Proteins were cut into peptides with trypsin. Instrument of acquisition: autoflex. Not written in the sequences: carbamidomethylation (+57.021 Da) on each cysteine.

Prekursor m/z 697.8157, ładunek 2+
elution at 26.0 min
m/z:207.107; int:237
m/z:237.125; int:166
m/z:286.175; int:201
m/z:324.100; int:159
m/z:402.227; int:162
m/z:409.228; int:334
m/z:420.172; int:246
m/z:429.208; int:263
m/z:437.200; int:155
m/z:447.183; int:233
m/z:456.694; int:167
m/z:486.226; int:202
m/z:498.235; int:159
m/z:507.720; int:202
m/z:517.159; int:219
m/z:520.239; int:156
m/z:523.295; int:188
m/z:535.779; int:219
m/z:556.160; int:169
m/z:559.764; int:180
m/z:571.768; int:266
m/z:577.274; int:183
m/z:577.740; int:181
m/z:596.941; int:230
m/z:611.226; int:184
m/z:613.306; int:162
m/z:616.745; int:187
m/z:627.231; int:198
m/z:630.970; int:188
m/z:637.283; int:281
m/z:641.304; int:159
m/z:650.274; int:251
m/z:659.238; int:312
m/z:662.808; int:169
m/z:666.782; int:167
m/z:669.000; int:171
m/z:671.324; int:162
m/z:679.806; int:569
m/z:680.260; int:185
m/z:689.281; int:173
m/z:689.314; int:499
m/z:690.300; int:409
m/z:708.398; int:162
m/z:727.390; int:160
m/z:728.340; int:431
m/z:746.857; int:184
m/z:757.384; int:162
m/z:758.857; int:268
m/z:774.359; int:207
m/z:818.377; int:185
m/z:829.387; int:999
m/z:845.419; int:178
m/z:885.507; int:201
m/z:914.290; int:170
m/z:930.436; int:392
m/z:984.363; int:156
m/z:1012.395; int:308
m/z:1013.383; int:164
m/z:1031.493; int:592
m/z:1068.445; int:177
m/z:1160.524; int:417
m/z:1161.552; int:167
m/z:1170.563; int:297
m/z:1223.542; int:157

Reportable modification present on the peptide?
No, there is none to report.

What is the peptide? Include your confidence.
SFETTTGFDPHR
Confidence: 0.99

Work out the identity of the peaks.
409.228 y3; 671.324 y5; 728.340 y6; 829.387 y7; 930.436 y8; 1031.493 y9; 1160.524 y10; 571.768 y10-H2O 2+; 447.183 b4-H2O; 207.107 a2

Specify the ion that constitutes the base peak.
It is y7 at m/z 829.387: the last 7 residues (TGFDPHR), charge 1+.